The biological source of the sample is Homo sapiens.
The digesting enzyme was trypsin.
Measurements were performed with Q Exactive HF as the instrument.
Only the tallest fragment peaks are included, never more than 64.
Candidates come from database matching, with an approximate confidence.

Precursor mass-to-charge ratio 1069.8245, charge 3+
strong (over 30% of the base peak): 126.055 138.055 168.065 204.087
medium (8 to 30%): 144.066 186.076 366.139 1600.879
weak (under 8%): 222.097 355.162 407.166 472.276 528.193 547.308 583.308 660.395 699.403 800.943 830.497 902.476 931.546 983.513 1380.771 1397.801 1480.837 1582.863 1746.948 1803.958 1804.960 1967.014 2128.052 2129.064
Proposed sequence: VPGN[Glycan:HexNAc5Hex4Fuc1]VTAVLGETLK (prob. 90%)
Theoretical neutral mass: 3206.4586 Da
Precursor error: -2.2 ppm
Explained intensity: 85%
Backbone bonds with an ion: 4 of 13
Observed mass: 3206.452 Da
Ions assigned: 204.087 -> oxonium HexNAc, 138.055 -> oxonium HexNAc fragment, 168.065 -> oxonium HexNAc-2H2O, 186.076 -> oxonium HexNAc-H2O, 366.139 -> oxonium HexHexNAc, 1600.879 -> Y1, 144.066 -> oxonium HexNAc fragment, 800.943 -> Y1++, 1397.801 -> Y0, 1746.948 -> Y1+Fuc, 931.546 -> y9, 699.403 -> Y0++, 2129.064 -> Y4 M+1, 902.476 -> Y2++, 660.395 -> y6, 547.308 -> y5, 1804.960 -> Y2 M+1, 528.193 -> oxonium Hex2HexNAc, 983.513 -> Y3++, 1803.958 -> Y2, 2128.052 -> Y4, 830.497 -> y8, 472.276 -> y4-H2O